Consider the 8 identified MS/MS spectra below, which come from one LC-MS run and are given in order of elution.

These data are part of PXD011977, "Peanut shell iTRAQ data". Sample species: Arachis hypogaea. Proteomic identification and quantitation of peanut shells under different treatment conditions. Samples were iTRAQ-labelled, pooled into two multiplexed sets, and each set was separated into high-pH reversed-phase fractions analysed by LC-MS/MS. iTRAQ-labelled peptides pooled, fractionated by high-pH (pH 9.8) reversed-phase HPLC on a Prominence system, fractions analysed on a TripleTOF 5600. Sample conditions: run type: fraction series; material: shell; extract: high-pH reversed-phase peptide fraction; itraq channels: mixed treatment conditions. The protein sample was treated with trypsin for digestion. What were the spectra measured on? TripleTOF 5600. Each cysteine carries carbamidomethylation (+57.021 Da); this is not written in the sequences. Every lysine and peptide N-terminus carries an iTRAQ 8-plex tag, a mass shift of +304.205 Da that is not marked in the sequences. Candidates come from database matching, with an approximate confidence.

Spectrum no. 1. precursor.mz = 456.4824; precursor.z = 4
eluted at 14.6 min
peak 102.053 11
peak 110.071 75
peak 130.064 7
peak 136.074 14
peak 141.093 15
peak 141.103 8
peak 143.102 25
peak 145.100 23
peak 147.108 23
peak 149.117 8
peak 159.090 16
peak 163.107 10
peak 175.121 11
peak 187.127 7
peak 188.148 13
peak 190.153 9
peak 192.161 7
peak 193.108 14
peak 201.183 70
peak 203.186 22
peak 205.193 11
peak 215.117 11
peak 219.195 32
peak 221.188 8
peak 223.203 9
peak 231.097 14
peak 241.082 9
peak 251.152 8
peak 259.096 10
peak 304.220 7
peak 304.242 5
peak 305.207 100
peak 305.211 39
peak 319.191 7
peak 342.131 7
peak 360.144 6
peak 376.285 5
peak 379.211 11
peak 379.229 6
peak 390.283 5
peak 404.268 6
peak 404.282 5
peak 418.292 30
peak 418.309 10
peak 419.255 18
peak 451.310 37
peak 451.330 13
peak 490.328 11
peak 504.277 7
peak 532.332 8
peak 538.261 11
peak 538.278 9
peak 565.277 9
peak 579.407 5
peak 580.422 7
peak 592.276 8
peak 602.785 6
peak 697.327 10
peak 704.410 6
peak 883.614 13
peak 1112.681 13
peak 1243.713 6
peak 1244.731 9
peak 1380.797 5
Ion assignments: imm(W) 159.090, y1 175.121, y2-NH3 215.117, whole tag 305.211, y3 379.211, y10^2 538.261, y5 565.277, y11^2 602.785
Matches: {"WQEPGRAEADFGR": "90%"}
Modified residues: only the fixed ones
Precursor mass error: -3.3 ppm
Cleavages seen: 5 of 12
Order taken from the database: W1-Q2, P4-E8, A9-D10, F11-G12

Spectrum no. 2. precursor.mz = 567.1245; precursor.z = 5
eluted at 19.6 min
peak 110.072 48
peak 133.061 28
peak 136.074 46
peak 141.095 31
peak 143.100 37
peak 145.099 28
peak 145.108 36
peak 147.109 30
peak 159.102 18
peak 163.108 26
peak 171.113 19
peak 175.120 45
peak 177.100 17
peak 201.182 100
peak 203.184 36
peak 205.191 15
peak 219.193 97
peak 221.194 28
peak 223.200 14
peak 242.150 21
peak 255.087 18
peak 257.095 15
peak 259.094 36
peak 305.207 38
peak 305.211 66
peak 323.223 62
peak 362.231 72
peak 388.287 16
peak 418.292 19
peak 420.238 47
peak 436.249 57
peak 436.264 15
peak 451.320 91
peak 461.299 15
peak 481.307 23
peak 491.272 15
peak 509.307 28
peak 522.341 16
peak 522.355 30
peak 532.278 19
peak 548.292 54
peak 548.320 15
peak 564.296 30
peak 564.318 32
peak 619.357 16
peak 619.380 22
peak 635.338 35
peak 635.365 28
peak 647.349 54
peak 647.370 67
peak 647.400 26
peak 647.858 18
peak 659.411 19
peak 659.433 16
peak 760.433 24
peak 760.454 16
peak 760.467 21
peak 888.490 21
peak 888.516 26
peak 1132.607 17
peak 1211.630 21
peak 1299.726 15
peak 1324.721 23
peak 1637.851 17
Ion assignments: imm(H) 110.072, imm(Y) 136.074, whole tag 305.211, b1 436.249, y1 451.320, y2 522.355, b2 564.318, b3 635.338, y3 659.411, b6 1299.726
Matches: {"MQAMTKPTYTAIVQHAK": "90%"}
Modified residues: only the fixed ones
Precursor mass error: -3.7 ppm
Cleavages seen: 7 of 16
Order taken from the database: M4-K6, P7-Q14

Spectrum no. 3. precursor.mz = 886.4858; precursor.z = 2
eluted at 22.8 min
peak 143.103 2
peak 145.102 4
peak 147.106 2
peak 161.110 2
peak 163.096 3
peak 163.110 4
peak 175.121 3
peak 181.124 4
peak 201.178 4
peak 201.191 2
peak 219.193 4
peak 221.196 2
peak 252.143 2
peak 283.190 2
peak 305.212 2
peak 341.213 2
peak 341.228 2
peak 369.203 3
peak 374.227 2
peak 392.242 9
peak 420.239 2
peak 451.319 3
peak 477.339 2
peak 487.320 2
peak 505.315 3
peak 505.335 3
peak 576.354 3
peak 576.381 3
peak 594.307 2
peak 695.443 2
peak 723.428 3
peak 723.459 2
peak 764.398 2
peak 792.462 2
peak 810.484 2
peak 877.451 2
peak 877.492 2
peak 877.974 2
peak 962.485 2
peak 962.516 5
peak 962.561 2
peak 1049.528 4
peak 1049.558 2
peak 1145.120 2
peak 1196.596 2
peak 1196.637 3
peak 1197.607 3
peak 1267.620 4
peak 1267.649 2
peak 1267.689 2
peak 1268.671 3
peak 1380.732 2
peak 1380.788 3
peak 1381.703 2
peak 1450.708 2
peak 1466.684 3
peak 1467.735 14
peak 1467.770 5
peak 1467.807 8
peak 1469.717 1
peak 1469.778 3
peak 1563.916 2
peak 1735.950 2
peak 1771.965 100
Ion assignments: y1 175.121, whole tag 305.212, b1 392.242, a2 477.339, b2-H2O 487.320, b2 505.335, b3 576.354, y5 594.307, a4 695.443, b4 723.428, y7 764.398, b5-H2O 792.462, precursor-H2O^2 877.492, precursor-NH3^2 877.974, y9 962.516, y10 1049.528, y11 1196.596, y12 1267.649, y13 1380.732, precursor 1771.965
Matches: {"SIAFSPTAVAYANR": "99%"}
Modified residues: only the fixed ones
Precursor mass error: -0.1 ppm
Cleavages seen: 8 of 13
Order taken from the database: P6-T7, A8-V9, A10-N13

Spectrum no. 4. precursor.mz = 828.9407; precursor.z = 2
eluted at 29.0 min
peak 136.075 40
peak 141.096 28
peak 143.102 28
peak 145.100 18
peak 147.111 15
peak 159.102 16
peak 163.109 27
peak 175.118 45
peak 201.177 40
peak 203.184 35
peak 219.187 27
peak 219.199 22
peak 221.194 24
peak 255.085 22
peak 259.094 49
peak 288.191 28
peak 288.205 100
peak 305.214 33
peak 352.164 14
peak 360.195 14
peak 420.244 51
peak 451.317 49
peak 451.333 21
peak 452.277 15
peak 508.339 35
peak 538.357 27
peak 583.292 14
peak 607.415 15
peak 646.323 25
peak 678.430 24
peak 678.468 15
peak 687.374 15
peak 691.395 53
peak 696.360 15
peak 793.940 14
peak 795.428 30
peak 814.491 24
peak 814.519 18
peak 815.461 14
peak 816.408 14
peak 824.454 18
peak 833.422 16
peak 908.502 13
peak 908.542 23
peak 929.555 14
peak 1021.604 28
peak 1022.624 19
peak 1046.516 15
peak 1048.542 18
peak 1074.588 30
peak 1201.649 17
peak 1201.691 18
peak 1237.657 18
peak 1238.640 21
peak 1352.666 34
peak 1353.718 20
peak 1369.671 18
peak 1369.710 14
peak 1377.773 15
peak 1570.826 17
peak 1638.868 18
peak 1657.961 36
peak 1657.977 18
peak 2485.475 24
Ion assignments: imm(Y) 136.075, y1 175.118, y2 288.205, whole tag 305.214, b1 420.244, b2 583.292, y7-NH3 816.408, b4 824.454, y7 833.422, y9 1074.588, y10 1237.657, b9-NH3 1352.666, b9 1369.671
Matches: {"DYLQSELTDLR": "99%"}
Modified residues: only the fixed ones
Precursor mass error: -0.3 ppm
Cleavages seen: 5 of 10
Order taken from the database: L3-Q4, S5-D9

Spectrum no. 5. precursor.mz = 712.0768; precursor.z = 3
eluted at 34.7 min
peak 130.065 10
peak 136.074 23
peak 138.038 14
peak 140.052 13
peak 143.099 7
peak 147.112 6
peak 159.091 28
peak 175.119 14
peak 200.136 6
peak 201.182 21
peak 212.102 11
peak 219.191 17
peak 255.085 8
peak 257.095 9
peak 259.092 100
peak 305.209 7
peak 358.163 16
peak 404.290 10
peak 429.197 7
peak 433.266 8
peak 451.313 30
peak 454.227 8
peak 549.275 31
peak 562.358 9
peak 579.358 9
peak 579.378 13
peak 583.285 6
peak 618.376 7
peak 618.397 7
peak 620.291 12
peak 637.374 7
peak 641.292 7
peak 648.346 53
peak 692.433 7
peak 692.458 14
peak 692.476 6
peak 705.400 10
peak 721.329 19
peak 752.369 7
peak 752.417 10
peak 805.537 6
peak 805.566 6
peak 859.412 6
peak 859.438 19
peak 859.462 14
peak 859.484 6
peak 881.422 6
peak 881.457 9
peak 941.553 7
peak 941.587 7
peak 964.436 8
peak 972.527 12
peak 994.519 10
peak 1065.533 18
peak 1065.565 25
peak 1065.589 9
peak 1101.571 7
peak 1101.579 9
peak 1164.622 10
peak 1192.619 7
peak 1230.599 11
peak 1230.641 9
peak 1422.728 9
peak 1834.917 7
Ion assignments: whole tag 305.209, y1 451.313, internal PNLE 454.227, b2 549.275, y2-NH3 562.358, y2 579.378, b3 648.346, y3 692.458, y4 805.537, b5 859.438, b6 972.527, b7 1101.571, b8 1230.599
Matches: {"EDVPNLEEVIIQK": "99%"}
Modified residues: only the fixed ones
Precursor mass error: -2.7 ppm
Cleavages seen: 10 of 12
Order taken from the database: E1-D2, P4-N5

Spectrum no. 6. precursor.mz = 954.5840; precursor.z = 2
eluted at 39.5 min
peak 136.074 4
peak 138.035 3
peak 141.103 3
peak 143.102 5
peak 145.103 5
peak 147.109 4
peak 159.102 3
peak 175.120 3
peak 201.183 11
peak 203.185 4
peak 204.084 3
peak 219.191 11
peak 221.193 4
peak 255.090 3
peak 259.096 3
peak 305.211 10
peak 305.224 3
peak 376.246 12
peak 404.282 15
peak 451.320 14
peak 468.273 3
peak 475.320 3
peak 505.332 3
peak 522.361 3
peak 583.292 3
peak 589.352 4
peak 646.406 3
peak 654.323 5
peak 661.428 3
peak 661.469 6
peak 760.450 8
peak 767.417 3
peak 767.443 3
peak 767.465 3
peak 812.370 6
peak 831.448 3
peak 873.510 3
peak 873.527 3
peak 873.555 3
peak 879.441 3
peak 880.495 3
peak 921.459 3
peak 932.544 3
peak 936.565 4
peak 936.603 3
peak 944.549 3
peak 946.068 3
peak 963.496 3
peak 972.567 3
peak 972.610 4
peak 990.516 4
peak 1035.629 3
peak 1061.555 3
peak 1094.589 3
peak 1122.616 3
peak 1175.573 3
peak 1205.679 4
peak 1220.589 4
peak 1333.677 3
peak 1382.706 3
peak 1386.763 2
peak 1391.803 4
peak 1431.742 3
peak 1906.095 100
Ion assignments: whole tag 305.211, b1 404.282, y1 451.320, b3 646.406, b4 760.450, b5 873.527, y6 936.565, precursor-NH3^2 946.068, b6 972.610, y7 1035.629, y10 1391.803
Matches: {"VLENLVSSTPLK": "99%"}
Modified residues: only the fixed ones
Precursor mass error: -1.0 ppm
Cleavages seen: 7 of 11
Order taken from the database: S7-L11

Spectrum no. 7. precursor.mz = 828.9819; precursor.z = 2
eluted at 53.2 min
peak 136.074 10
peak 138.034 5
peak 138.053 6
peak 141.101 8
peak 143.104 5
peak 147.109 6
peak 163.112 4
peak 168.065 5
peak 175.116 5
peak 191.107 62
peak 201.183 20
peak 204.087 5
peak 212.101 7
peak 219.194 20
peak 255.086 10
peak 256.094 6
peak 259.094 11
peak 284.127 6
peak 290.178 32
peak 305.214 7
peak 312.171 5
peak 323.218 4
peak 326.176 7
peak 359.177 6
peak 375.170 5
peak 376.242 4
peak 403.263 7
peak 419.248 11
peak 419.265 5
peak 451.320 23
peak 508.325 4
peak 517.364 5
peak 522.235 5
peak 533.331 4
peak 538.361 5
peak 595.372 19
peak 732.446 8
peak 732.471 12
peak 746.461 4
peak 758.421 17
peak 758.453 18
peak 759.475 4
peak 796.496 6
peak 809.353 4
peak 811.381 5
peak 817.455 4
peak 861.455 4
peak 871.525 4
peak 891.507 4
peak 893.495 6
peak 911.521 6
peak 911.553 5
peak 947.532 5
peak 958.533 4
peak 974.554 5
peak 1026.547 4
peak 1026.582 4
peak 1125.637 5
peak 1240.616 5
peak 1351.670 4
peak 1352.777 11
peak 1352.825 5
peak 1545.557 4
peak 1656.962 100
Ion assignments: y1 175.116, y3-NH3 312.171, b1 419.248, y8 796.496, b5 861.455, y9-H2O 893.495, y9 911.521, b6 974.554, y10 1026.547, y11 1125.637
Matches: {"NLVDDIVALAGPR": "90%"}
Modified residues: only the fixed ones
Precursor mass error: -1.3 ppm
Cleavages seen: 7 of 12
Order taken from the database: V7-P12

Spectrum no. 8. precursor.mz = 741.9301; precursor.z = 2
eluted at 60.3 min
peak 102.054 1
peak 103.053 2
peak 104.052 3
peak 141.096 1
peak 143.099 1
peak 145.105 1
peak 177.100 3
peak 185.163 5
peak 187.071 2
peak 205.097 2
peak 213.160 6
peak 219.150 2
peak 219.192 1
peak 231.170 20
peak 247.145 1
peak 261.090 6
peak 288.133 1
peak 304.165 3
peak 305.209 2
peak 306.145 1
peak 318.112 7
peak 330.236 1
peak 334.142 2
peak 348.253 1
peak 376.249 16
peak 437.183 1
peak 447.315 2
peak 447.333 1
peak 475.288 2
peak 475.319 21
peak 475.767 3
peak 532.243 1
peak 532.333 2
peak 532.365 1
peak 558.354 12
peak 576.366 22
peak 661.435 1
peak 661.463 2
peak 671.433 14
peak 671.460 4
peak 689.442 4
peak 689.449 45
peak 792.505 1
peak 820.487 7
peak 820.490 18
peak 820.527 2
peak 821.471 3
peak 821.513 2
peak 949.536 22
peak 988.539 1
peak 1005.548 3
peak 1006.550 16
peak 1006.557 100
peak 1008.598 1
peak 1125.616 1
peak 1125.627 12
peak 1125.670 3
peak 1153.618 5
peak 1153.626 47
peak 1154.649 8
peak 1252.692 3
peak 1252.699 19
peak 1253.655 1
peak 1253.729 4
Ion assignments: imm(E) 102.054, imm(M) 104.052, internal GF-CO 177.100, internal EG 187.071, internal GF 205.097, y2-H2O 213.160, internal FV-CO 219.150, y2 231.170, internal FV 247.145, internal ME 261.090, internal GFV 304.165, internal MEG 318.112, y3 330.236, internal EGF 334.142, a1 348.253, b1 376.249, b2 475.319, b3-H2O 558.354, b3 576.366, b4-H2O 671.433, b4 689.449, b5 820.490, b6 949.536, b7-H2O 988.539, b7 1006.557, a8 1125.627, b8 1153.626, b9 1252.692
Matches: {"AVTIMEGFVLV": "99%"}
Modified residues: only the fixed ones
Precursor mass error: -0.9 ppm
Cleavages seen: 9 of 10
Order taken from the database: L10-V11